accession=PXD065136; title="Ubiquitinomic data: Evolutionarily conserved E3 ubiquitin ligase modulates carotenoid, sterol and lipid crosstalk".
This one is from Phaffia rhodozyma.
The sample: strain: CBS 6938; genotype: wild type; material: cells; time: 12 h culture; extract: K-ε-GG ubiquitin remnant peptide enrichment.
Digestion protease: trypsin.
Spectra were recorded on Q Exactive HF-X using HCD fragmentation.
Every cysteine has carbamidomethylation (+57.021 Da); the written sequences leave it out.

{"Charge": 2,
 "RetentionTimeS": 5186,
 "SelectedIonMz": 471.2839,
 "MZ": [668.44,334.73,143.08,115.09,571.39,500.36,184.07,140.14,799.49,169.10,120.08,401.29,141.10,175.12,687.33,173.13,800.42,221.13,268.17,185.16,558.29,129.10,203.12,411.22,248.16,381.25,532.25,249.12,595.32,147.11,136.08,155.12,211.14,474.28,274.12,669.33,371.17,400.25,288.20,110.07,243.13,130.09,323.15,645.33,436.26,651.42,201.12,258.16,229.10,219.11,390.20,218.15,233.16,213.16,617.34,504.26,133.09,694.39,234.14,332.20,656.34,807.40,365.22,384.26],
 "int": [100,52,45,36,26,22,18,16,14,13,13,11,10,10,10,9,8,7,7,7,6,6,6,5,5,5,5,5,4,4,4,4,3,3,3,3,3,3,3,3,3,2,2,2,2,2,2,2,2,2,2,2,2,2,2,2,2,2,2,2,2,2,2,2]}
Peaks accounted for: y1 +R = 175.12 | y2 +I = 288.20 | y3 +I = 401.29 | y4 +V = 500.36 | y5 +A = 571.39 | y6 +P = 668.44 | y6++ = 334.73 | y7 +M = 799.49 | y7++ = 400.25 | b1 +(+43.01)-V = 143.08 | b2 +M = 274.12 | y3-NH3 = 384.26 | y6-NH3 = 651.42 | a1 = 115.09 | internal PA-CO = 141.10 | internal PA = 169.10 | internal VI-CO = 185.16 | internal VI = 213.16 | internal MP = 229.10 | internal PAV = 268.17 | internal PAVI = 381.25
Top candidate: (+43.01)-VMPAVIIR (prob. 90%)
Modifications: carbamylation on the N-terminus; Formula: C42H76N12O10S; Theoretical neutral mass: 940.5528 Da; Mass error: +0.5 ppm; Backbone bonds with an ion: 7 of 7; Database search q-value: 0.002; Source protein: 60s ribosomal protein l23 (A0A0F7SES1); Precursor neutral mass: 940.553 Da; Order not fixed by the main ion series: none